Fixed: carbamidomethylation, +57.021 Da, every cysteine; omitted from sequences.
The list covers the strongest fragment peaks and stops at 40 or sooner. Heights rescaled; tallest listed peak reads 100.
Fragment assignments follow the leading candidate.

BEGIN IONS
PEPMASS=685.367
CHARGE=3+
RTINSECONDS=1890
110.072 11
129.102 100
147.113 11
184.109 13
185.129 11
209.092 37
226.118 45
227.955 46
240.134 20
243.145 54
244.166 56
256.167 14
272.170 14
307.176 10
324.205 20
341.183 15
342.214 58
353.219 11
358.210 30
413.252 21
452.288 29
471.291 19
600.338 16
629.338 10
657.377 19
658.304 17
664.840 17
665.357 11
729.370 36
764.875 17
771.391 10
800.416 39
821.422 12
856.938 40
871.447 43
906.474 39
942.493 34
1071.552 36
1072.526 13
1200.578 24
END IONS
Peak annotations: 147.113 -> y1; 244.166 -> y2; 358.210 -> y3; 471.291 -> y4; 600.338 -> y5; 800.416 -> y7; 871.447 -> y8; 942.493 -> y9; 1200.578 -> y11; 664.840 -> y12 2+; 764.875 -> y14 2+; 821.422 -> y15 2+; 856.938 -> y16 2+; 906.474 -> y17 2+; 243.145 -> b2; 342.214 -> b3; 413.252 -> b4; 129.102 -> y1-H2O; 341.183 -> y3-NH3; 226.118 -> b2-NH3; 324.205 -> b3-H2O; 185.129 -> int. AI; 256.167 -> int. AIA
Candidates:
  NKVAIAEKEEAAAEELNPK | 99%
Mods: none; Molecular formula: C88H148N24O32; Precursor neutral mass: 2053.079 Da; Residues whose order the peaks leave open: N1-K2, A6-E7, A13-E14

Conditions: The study's record names Mus musculus and Heterocephalus glaber. The digestion used trypsin. Recorded with HCD fragmentation (instrument: Orbitrap Exploris 480).